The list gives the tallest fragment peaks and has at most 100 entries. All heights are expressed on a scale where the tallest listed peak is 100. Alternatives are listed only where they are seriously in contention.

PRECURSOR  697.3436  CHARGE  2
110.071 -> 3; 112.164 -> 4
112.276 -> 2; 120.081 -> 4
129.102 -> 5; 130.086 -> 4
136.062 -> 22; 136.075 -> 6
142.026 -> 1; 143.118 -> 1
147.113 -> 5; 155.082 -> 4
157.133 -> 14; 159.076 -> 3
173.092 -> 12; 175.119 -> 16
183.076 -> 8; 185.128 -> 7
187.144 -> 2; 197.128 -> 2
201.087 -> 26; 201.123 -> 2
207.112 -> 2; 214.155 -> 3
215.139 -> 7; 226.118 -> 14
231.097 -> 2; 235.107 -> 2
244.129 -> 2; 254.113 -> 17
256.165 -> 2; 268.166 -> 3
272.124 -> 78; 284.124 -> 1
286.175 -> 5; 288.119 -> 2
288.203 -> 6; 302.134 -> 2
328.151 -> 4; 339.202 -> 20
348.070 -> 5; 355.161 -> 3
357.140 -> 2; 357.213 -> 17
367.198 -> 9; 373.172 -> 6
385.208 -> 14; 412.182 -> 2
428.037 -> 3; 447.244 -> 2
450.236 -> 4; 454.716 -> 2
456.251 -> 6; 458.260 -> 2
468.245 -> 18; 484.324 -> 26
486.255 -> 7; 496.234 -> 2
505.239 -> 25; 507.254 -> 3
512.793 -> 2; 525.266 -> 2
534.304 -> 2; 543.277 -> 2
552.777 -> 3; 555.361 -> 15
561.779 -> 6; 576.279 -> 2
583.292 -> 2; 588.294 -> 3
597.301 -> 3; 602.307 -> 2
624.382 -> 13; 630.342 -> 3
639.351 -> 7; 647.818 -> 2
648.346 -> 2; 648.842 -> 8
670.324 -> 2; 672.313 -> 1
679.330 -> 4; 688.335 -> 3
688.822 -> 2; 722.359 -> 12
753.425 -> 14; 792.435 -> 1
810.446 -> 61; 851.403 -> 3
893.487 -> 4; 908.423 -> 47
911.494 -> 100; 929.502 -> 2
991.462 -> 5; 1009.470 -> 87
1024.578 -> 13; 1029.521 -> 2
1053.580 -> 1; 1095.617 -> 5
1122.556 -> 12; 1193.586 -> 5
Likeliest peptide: EAAITGES(+79.97)APVIR (almost certain)
Modified residues: phosphorylation on S8
Molecular formula: C56H97N16O23P
Calculated mass: 1392.6650 Da
Mass error: +5.5 ppm
Share of listed intensity explained: 80%
Protein match: Potassium-transporting ATPase ATP-binding subunit (kdpB, P57698)
Protein positions: 165-177
Measured neutral mass: 1392.673 Da
Termini: one end was not made by the enzyme
Order taken from the database: E1-A2, P10-V11
Marked peaks: 157.13: internal AI-CO | 159.08: internal TG | 173.09: a2 | 175.12: y1 | 183.08: b2-H2O | 185.13: internal AI | 187.14: internal IT-CO | 197.13: internal PV | 201.09: b2 | 215.14: internal IT | 244.13: a3 | 254.11: b3-H2O | 256.17: internal AAI | 268.17: internal APV | 272.12: b3 | 286.18: internal AIT | 288.12: internal TGE | 288.20: y2 | 357.21: a4 | 367.20: b4-H2O | 385.21: b4 | 454.72: y8++ | 456.25: y9-H3PO4++ | 458.26: a5 | 468.25: b5-H2O | 484.32: y4 | 486.26: b5 | 496.23: y9-H2O++ | 505.24: y9++ | 512.79: y10-H3PO4++ | 525.27: b6-H2O | 543.28: b6 | 552.78: y10-H2O++ | 555.36: y5 | 561.78: y10++ | 588.29: y11-H2O++ | 597.30: y11++ | 624.38: y6-H3PO4 | 648.35: precursor-H3PO4++ | 672.31: b7 | 688.34: precursor-H2O++ | 688.82: precursor-NH3++ | 722.36: y6 | 753.43: y7-H3PO4 | 810.45: y8-H3PO4 | 851.40: y7 | 908.42: y8 | 911.49: y9-H3PO4 | 991.46: y9-H2O | 1009.47: y9 | 1024.58: y10-H3PO4 | 1095.62: y11-H3PO4 | 1122.56: y10 | 1193.59: y11

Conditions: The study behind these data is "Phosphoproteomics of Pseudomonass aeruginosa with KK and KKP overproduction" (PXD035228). In terms of species, the sample is from Pseudomonas aeruginosa PAO1. Recorded for this sample: strain: PAO1; genotype: overexpression of pfkA-pfkB-pfpC (KKP) from pHERD20T; treatment: L-arabinose induction; medium: LB with ampicillin. Cleavage enzyme: trypsin. The spectra come from Q Exactive HF, and fragmentation was by HCD.